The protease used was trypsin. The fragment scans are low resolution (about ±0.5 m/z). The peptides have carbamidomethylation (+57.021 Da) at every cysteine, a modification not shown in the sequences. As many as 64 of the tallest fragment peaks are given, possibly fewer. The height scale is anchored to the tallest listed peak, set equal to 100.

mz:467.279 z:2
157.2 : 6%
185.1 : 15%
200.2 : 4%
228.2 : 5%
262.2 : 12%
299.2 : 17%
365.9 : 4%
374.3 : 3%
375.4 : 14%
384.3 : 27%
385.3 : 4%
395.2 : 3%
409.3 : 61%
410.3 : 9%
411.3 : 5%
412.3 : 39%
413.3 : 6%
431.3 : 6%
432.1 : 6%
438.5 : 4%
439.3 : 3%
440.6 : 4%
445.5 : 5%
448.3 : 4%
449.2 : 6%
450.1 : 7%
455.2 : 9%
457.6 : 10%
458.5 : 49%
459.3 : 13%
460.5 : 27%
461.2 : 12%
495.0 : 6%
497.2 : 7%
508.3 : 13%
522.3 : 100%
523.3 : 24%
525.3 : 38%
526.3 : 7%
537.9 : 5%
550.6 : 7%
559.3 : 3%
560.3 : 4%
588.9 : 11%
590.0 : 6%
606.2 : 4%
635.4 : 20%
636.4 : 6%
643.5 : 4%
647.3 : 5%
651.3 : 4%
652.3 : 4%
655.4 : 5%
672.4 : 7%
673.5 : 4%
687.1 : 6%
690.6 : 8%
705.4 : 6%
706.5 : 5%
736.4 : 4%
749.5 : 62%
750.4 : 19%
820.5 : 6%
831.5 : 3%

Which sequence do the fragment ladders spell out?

The precursor m/z of 467.279 at charge 2+ translates to a neutral mass of 932.543 Da.

Series: y; read from: C-terminus; start: water plus a proton (19.018):
y2 262.2: +243.2 = tentatively D + K/Q, or E + N, or G + W, or R + S, order unknown
y3 409.3: +147.1 = F
y4 522.3: +113.0 = L/I
y5 635.4: +113.1 = L/I
y6 749.5: +114.1 = N
y7 820.5: +71.0 = A
Step from the final y ion to the whole peptide (MH+): 113.1 = L/I

In the b series, reading runs from the N-terminus and begins at a proton (1.007):
b2 185.1: +184.1 = tentatively A + L/I, or P + S, order unknown
b3 299.2: +114.1 = N
b4 412.3: +113.1 = L/I
b5 525.3: +113.0 = L/I
b6 672.4: +147.1 = F
Remainder from the last b ion to MH+ minus water: 243.1 = tentatively D + K/Q, or E + N, or G + W, or R + S, order unknown

These singly charged ions give only part of the sequence: LANLLF<243.2>. Leu and Ile weigh the same, so both are written L.

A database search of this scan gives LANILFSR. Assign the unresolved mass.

SR accounts for the 243.2 gap (calc. 243.133).
Its calculated mass is 932.544 Da, and the precursor gives 932.543.

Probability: 99%
Annotated peaks: 185.1 -> b2+, 262.2 -> y2+, 299.2 -> b3+, 375.4 -> y6++, 384.3 -> a4+, 395.2 -> b4-NH3+, 409.3 -> y3+, 410.3 -> y3+ isotope, 412.3 -> b4+, 413.3 -> b4+ isotope, 458.5 -> parent-H2O++, 508.3 -> b5-NH3+, 522.3 -> y4+, 523.3 -> y4+ isotope, 525.3 -> b5+, 526.3 -> b5+ isotope, 635.4 -> y5+, 636.4 -> y5+ isotope, 655.4 -> b6-NH3+, 672.4 -> b6+, 673.5 -> b6+ isotope, 749.5 -> y6+, 750.4 -> y6+ isotope, 820.5 -> y7+